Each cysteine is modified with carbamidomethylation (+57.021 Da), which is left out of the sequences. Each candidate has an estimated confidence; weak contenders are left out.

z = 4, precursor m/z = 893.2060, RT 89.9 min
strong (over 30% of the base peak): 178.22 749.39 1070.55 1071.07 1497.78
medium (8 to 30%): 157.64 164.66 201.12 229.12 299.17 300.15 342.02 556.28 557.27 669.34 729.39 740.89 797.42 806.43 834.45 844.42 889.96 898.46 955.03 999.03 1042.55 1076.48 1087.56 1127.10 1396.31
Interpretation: DIAQQLQATCTSLGSSIQGLPTNVK(gg)DQVQQAR (fairly confident, 90%)
Mods: a diglycine remnant of ubiquitin on K25; Formula: C147H249N47O54S; Theoretical neutral mass: 3568.7904 Da; Precursor mass error: +1.3 ppm; Protein's organism: Homo sapiens; Measured neutral mass: 3568.795 Da
Marked peaks: 201.12 -> a2, 229.12 -> b2, 299.17 -> internal IQG, 300.15 -> b3, 556.28 -> b5, 669.34 -> b6, 729.39 -> y6, 740.89 -> y12-NH3++, 749.39 -> y12++, 797.42 -> b7, 834.45 -> y14++, 844.42 -> y7, 889.96 -> y15-NH3++, 898.46 -> y15++, 955.03 -> y16++, 1070.55 -> y19++, 1127.10 -> y20++, 1497.78 -> y12

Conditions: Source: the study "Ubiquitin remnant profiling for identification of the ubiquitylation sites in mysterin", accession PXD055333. The origin of the sample is Homo sapiens. Experimental condition: strain: HEK293T; material: cells; genotype: mysterin wild type overexpression; extract: K-ε-GG ubiquitin remnant peptide enrichment. The digest was prepared with trypsin. Fragment spectra were generated by HCD and measured on Orbitrap Fusion Lumos.